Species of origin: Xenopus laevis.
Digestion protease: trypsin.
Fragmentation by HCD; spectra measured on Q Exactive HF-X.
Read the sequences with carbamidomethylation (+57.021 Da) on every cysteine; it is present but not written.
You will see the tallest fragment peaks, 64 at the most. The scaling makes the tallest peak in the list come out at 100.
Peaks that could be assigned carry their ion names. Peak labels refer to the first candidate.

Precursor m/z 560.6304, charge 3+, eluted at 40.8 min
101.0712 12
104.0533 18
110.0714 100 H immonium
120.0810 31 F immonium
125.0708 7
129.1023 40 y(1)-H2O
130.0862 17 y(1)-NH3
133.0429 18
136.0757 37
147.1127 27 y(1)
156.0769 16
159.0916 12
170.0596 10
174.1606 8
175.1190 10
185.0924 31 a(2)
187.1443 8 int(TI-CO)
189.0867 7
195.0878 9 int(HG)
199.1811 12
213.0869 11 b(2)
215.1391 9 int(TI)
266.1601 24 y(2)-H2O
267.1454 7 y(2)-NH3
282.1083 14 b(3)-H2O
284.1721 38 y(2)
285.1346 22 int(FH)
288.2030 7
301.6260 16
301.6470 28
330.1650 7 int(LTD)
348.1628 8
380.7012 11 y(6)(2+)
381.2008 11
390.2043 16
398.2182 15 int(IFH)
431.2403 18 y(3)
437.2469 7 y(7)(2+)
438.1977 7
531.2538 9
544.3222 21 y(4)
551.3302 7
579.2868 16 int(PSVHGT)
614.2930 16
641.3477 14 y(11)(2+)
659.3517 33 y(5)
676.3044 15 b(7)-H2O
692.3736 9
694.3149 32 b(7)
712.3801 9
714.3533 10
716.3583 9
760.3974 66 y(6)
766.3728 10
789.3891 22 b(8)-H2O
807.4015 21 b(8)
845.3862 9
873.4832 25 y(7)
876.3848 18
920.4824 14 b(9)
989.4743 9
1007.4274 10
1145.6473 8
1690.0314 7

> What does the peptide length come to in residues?
The peptide is 15 residues long.

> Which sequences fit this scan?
{"DPSVHGTILTDIFHK": "confident, 99%"}

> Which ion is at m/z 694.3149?
That peak, m/z 694.3149, is b(7): the first 7 residues (DPSVHGT), charge 1+.

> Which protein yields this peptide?
peptidylprolyl isomerase (fkbp7.L, Q6DED4), residues 211 to 225; the same sequence is also encoded elsewhere (other genes: 2).